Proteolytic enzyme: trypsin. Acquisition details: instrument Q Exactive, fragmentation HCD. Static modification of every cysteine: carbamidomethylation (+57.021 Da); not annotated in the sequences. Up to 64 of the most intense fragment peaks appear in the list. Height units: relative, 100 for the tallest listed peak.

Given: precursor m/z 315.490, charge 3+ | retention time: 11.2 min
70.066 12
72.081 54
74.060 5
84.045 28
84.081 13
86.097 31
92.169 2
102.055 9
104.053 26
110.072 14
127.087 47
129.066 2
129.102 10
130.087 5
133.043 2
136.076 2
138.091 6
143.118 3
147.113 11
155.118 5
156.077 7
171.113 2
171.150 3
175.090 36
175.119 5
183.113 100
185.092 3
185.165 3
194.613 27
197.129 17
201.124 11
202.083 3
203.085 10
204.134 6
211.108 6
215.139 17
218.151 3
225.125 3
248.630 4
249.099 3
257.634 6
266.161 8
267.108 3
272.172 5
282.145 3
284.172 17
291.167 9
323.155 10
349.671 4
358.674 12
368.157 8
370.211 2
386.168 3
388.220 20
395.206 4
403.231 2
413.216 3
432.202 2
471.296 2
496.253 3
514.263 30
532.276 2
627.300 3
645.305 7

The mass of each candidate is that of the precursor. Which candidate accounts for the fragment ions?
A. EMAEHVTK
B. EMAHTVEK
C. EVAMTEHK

C. Ion matches (b and y): 2 for A, 2 for B and 9 for C.

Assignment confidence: very high
Peak labels:
- immonium V, 72.081
- y1++, 74.060
- immonium E-H2O, 84.045
- immonium K-NH3, 84.081
- a1, 102.055
- immonium M, 104.053
- immonium H, 110.072
- y1-H2O, 129.102
- y1-NH3, 130.087
- y1, 147.113
- a2, 201.124
- b2-H2O, 211.108
- y4-H2O++, 248.630
- y4++, 257.634
- y2-H2O, 266.161
- b3-H2O, 282.145
- y2, 284.172
- y5++, 323.155
- y6-H2O++, 349.671
- y6++, 358.674
- int(TEH), 368.157
- y3-H2O, 395.206
- y3, 413.216
- y4-H2O, 496.253
- y4, 514.263
- y5, 645.305